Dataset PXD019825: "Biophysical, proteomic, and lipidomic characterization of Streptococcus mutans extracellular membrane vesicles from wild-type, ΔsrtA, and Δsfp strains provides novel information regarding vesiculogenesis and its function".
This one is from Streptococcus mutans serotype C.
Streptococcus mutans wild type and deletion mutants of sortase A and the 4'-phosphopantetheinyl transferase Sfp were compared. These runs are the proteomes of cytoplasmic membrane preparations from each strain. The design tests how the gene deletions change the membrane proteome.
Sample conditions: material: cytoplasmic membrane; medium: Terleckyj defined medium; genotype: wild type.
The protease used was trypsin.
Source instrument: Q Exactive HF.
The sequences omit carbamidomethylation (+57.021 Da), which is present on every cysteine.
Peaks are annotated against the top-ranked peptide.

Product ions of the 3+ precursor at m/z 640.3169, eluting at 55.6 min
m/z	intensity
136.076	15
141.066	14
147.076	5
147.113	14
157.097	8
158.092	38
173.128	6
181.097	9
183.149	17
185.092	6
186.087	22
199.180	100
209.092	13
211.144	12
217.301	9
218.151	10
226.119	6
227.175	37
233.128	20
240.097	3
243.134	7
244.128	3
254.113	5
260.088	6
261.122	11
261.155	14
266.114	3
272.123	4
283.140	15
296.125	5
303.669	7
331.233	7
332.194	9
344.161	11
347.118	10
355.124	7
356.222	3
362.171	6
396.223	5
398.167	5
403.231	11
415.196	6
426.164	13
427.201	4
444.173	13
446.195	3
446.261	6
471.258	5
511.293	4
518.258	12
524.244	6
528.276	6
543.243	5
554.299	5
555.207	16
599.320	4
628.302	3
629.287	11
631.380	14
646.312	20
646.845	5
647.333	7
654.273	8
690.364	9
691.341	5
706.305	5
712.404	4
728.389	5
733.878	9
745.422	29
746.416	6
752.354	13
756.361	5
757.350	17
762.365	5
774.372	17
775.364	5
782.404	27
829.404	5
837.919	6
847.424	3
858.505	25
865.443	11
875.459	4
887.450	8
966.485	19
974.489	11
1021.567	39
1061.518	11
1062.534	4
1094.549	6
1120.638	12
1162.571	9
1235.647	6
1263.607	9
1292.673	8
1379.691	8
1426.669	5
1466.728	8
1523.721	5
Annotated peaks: y1 at 147.113 | y2 at 261.155 | y3 at 332.194 | y4 at 403.231 | y5 at 518.258 | y6 at 646.312 | y7 at 774.372 | y8 at 887.450 | y9 at 974.489 | y10 at 1061.518 | y11 at 1162.571 | y12 at 1263.607 | y13 at 1426.669 | y14 at 1523.721 | y14²⁺ at 762.365 | b2 at 186.087 | b3 at 283.140 | b4 at 396.223 | y2-NH3 at 244.128 | y6-H2O at 628.302 | y6-NH3 at 629.287 | y7-H2O at 756.361 | y7-NH3 at 757.350 | b3-NH3 at 266.114 | a2 at 158.092 | int PYT-H2O at 344.161 | int PYT at 362.171 | int PLPY at 471.258 | Y immonium at 136.076
Interpretation: NAPLPYTTSSLQQDAANK
Estimated confidence: high
PTMs: none; Monoisotopic mass: 1917.9432 Da; Precursor error: -7.5 ppm; Share of listed intensity explained: 30%; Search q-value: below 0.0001; From protein: DNA topoisomerase 1 (topA, A0AAX1K4Q7); Protein positions: 267-284; Protein's organism: Streptococcus mutans; Observed mass: 1917.929 Da
Probable co-eluting peptide: LIEPSSGDVYINGKDIAK [z=3] - y2 at 218.151 | b2 at 227.175 | y3 at 331.233 | y4 at 446.261 | y6 at 631.380 | y7 at 745.422 | y8 at 858.505 | y9 at 1021.567 | y10 at 1120.638 | y12 at 1292.673